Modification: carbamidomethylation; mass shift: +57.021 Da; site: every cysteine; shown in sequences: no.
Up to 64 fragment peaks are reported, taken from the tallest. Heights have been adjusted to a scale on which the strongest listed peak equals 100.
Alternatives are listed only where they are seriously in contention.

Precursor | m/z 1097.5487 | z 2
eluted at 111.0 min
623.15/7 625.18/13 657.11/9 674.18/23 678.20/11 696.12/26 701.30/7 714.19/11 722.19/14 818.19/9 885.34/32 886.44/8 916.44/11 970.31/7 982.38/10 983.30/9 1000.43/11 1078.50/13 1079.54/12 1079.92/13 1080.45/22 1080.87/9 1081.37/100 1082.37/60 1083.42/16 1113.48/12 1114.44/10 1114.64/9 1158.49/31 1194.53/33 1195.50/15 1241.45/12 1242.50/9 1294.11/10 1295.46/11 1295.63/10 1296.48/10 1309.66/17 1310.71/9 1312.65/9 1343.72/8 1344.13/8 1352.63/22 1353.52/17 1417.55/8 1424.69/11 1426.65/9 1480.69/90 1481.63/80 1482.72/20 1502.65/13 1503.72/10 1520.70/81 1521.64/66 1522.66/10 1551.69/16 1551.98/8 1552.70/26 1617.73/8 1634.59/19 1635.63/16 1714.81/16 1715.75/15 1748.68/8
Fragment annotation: 623.15 = y5 | 674.18 = b6 | 722.19 = y6 | 885.34 = y7 | 886.44 = y7 13C | 982.38 = b10-H2O | 1000.43 = b10 | 1081.37 = y9 | 1082.37 = y9 13C | 1113.48 = b11 | 1114.44 = b11 13C | 1194.53 = y10 | 1195.50 = y10 13C | 1295.46 = y11 | 1309.66 = b13 | 1310.71 = b13 13C | 1352.63 = y12 | 1353.52 = y12 13C | 1502.65 = y14-H2O | 1503.72 = y14-H2O 13C | 1520.70 = y14 | 1521.64 = y14 13C | 1617.73 = y15-NH3 | 1634.59 = y15 | 1635.63 = y15 13C
What it could be:
* DFLALNPAGTLPVYVDDSMR, probability 0.90
Mods: none | Formula: C98H152N24O31S | Theoretical neutral mass: 2193.0776 Da | Mass error: +2.4 ppm | Matched intensity: 50% | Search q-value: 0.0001 | Residues whose order the peaks leave open: D1-L5, P7-A8, P12-V13, D16-R20

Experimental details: Sample organism: Rhizobium cf. leguminosarum. Sample details: material: whole cell lysate; treatment: sulfoquinovose. The proteins underwent trypsin digestion. Peptides were fragmented with CID and the spectra were recorded on LTQ Orbitrap Elite. Fragment tolerance: 0.5 m/z.